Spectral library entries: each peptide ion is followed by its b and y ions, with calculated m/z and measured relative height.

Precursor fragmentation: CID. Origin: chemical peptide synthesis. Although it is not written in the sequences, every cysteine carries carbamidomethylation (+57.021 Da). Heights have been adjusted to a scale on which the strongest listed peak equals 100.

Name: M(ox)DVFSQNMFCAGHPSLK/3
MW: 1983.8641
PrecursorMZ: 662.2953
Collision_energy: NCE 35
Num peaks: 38
260.197 1 y2
263.070 9 b2
291.174 1 y5^2+
319.685 1 y6^2+
347.229 1 y3
355.203 1 y7^2+
362.138 20 b3
435.219 2 y8^2+
444.282 7 y4
508.753 6 y9^2+
509.206 6 b4
574.273 2 y10^2+
581.341 2 y5
596.238 2 b5
631.294 7 y11^2+
638.362 4 y6
695.324 4 y12^2+
709.399 3 y7
724.297 1 b6
738.840 32 y13^2+
771.302 2 b13^2+
812.374 100 y14^2+
819.829 1 b14^2+
838.340 3 b7
861.908 31 y15^2+
863.345 10 b15^2+
869.430 8 y8
919.422 9 y16^2+
919.887 9 b16^2+
969.380 2 b8
1016.498 3 y9
1116.449 1 b9
1147.539 1 y10
1261.582 1 y11
1276.479 1 b10
1347.517 1 b11
1404.538 1 b12
1476.672 1 y13

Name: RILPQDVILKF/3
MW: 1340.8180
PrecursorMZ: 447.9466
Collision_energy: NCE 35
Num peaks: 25
166.086 32 y1
192.142 1 b3^2+
204.136 1 y3^2+
240.668 1 b4^2+
270.192 1 b2
294.181 5 y2
304.698 9 b5^2+
362.211 12 b6^2+
367.726 2 y6^2+
383.277 14 b3
407.265 13 y3
411.745 39 b7^2+
468.287 19 b8^2+
480.282 3 y8^2+
480.329 3 b4
520.349 39 y4
524.829 16 b9^2+
588.877 100 b10^2+
608.388 3 b5
619.418 6 y5
723.415 11 b6
734.445 8 y6
822.483 3 b7
935.567 2 b8
1048.651 8 b9

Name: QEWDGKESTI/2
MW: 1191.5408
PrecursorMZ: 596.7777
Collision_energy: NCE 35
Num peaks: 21
233.150 14 y2
258.108 29 b2
289.163 1 y5^2+
320.182 2 y3
375.187 1 y7^2+
437.190 15 b7^2+
444.188 18 b3
449.224 72 y4
468.227 100 y8^2+
531.230 71 b9^2+
559.215 21 b4
577.319 16 y5
616.236 10 b5
634.341 87 y6
744.331 5 b6
749.368 74 y7
873.374 7 b7
935.447 59 y8
960.406 9 b8
1061.453 1 b9
1064.490 5 y9

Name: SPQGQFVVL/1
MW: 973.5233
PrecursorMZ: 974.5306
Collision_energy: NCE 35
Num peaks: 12
313.151 1 b3
330.239 1 y3
370.172 1 b4
477.307 1 y4
498.231 10 b5
605.366 1 y5
645.299 15 b6
662.387 1 y6
744.367 55 b7
790.446 5 y7
843.436 100 b8
887.499 1 y8

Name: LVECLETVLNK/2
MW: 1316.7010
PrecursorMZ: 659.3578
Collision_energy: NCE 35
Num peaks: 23
213.160 15 b2
261.156 21 y2
342.202 8 b3
352.203 1 y6^2+
374.240 42 y3
408.745 1 y7^2+
473.308 25 y4
488.760 2 y8^2+
502.233 9 b4
553.282 56 y9^2+
574.356 42 y5
602.816 5 y10^2+
615.317 23 b5
703.398 54 y6
744.360 21 b6
816.483 29 y7
845.407 13 b7
944.476 21 b8
976.513 47 y8
1057.560 17 b9
1105.556 100 y9
1171.603 8 b10
1204.624 3 y10

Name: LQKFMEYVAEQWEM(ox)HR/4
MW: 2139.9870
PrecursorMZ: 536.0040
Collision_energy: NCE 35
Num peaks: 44
175.119 2 y1
230.110 3 y3^2+
242.150 6 b2
258.783 1 y5^3+
259.160 1 b4^2+
301.469 2 y6^3+
312.178 3 y2
324.681 1 b5^2+
344.484 1 y7^3+
368.163 2 y8^3+
370.245 1 b3
387.671 7 y5^2+
389.202 12 b6^2+
401.185 27 y9^3+
451.701 7 y6^2+
455.540 8 y10^3+
459.213 4 y3
470.733 12 b7^2+
520.268 24 b8^2+
542.234 2 y12^3+
551.740 33 y8^2+
555.786 5 b9^2+
588.256 5 y4
591.257 3 y13^3+
601.275 41 y9^2+
620.308 1 b10^2+
633.955 64 y14^3+
648.354 6 b5
656.299 3 b15^3+
676.642 17 y15^3+
682.806 39 y10^2+
684.337 4 b11^2+
747.328 100 y11^2+
774.335 11 y5
777.376 10 b12^2+
777.396 10 b6
812.848 15 y12^2+
886.382 4 y13^2+
902.394 1 y6
940.460 5 b7
1014.459 1 y15^2+
1039.528 1 b8
1102.474 1 y8
1110.565 1 b9

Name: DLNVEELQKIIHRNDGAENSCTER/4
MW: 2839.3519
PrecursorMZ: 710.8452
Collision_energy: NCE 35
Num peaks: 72
203.108 1 y3^2+
229.118 2 b2
283.124 1 y4^2+
304.162 1 y2
326.640 1 y5^2+
343.161 4 b3
383.661 1 y6^2+
405.209 3 y3
442.230 3 b4
448.182 1 y7^2+
470.201 1 y12^3+
478.265 1 b12^3+
515.887 1 y13^3+
530.298 1 b13^3+
535.280 3 b9^2+
553.581 1 y14^3+
565.240 5 y4
568.313 1 b14^3+
569.725 1 y10^2+
571.272 1 b5
591.276 2 y15^3+
591.822 2 b10^2+
606.655 2 b15^3+
625.662 2 b16^3+
626.747 1 y11^2+
633.974 3 y16^3+
648.364 1 b11^2+
652.272 6 y5
676.661 2 y17^3+
692.355 13 b18^3+
700.315 2 b6
704.797 1 y12^2+
714.355 1 y18^3+
716.893 1 b12^2+
730.370 7 b19^3+
757.370 7 y19^3+
759.380 7 b20^3+
766.315 6 y6
773.327 13 y13^2+
794.944 14 b13^2+
800.384 40 y20^3+
812.724 1 b21^3+
813.399 2 b7
829.869 11 y14^2+
846.406 1 b22^3+
851.965 1 b14^2+
871.421 100 y22^3+
886.411 4 y15^2+
889.421 2 b23^3+
895.357 2 y7
909.116 1 y23^3+
909.479 2 b15^2+
937.990 1 b16^2+
941.457 2 b8
950.458 1 y16^2+
966.395 1 y8
973.508 5 b17^2+
1014.487 1 y17^2+
1023.416 4 y9
1038.029 4 b18^2+
1069.552 1 b9
1095.051 2 b19^2+
1135.551 1 y19^2+
1138.443 1 y10
1138.567 1 b20^2+
1182.636 1 b10
1200.072 1 y20^2+
1218.582 1 b21^2+
1249.606 1 y21^2+
1252.486 1 y11
1269.106 1 b22^2+
1295.721 1 b11

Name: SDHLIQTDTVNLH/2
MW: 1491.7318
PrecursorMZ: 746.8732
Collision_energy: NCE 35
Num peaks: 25
269.161 4 y2
340.125 35 b3
383.204 13 y3
400.201 1 y7^2+
453.209 68 b4
482.272 7 y4
555.775 1 b10^2+
566.293 85 b5
583.320 47 y5
612.796 2 b11^2+
645.844 96 y11^2+
669.338 16 b12^2+
694.352 38 b6
698.347 45 y6
703.357 9 y12^2+
795.400 9 b7
799.394 53 y7
910.427 89 b8
927.453 84 y8
1011.474 5 b9
1040.537 100 y9
1110.543 16 b10
1153.621 29 y10
1224.585 14 b11
1337.670 34 b12

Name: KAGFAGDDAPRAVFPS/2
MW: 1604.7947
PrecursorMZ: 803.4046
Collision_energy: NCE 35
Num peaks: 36
257.161 1 b3
350.171 9 y3
404.229 6 b4
417.193 1 b9^2+
449.239 1 y4
475.266 8 b5
480.251 1 y9^2+
520.277 1 y5
532.288 3 b6
543.770 2 b11^2+
566.275 1 y11^2+
579.289 3 b12^2+
628.823 31 b13^2+
647.315 28 b7
675.328 1 y13^2+
676.378 3 y6
702.357 98 b14^2+
703.839 3 y14^2+
739.357 4 y15^2+
750.883 15 b15^2+
762.342 68 b8
773.430 34 y7
833.379 10 b9
844.468 100 y8
930.432 2 b10
959.495 45 y9
1074.521 10 y10
1086.533 3 b11
1131.543 41 y11
1157.570 2 b12
1202.580 31 y12
1256.638 18 b13
1349.648 5 y13
1403.707 22 b14
1406.670 19 y14
1477.707 15 y15

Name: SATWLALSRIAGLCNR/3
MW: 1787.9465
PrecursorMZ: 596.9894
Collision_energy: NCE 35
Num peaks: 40
175.119 1 y1
225.100 1 y3^2+
260.124 2 b3
281.642 3 y4^2+
289.162 3 y2
310.153 3 y5^2+
345.671 14 y6^2+
402.213 6 y7^2+
446.203 2 b4
449.193 25 y3
480.264 32 y8^2+
493.775 75 b9^2+
523.780 23 y9^2+
550.317 42 b10^2+
559.287 6 b5
562.277 10 y4
580.322 9 y10^2+
585.835 32 b11^2+
614.346 17 b12^2+
615.840 32 y11^2+
619.298 100 y5
630.325 3 b6
670.888 27 b13^2+
672.382 31 y12^2+
690.335 97 y6
743.409 7 b7
750.903 5 b14^2+
765.422 32 y13^2+
803.419 36 y7
807.925 2 b15^2+
815.946 28 y14^2+
830.441 6 b8
851.464 1 y15^2+
959.520 1 y8
986.542 22 b9
1046.552 1 y9
1099.626 7 b10
1170.663 2 b11
1227.684 2 b12
1340.769 1 b13

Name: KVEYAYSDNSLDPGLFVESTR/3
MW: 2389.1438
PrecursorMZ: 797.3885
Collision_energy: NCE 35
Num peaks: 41
260.642 1 b4^2+
276.167 3 y2
357.213 4 b3
363.199 9 y3
369.693 1 y6^2+
492.241 22 y4
503.272 100 y9^2+
520.277 3 b4
560.785 22 y10^2+
579.259 6 b10^2+
591.310 38 y5
591.314 38 b5
617.327 3 y11^2+
635.801 12 b11^2+
693.315 65 b12^2+
738.378 60 y6
741.841 4 b13^2+
754.377 22 b6
770.352 16 b14^2+
775.378 21 y14^2+
818.894 11 y15^2+
826.894 47 b15^2+
841.409 4 b7
851.462 9 y7
900.426 20 y16^2+
900.428 20 b16^2+
908.484 6 y8
935.945 9 y17^2+
949.962 21 b17^2+
956.436 4 b8
1005.536 82 y9
1014.483 22 b18^2+
1017.476 3 y18^2+
1070.479 2 b9
1108.523 8 b20^2+
1120.563 41 y10
1131.532 2 y20^2+
1157.511 8 b10
1233.647 3 y11
1270.595 13 b11
1385.622 29 b12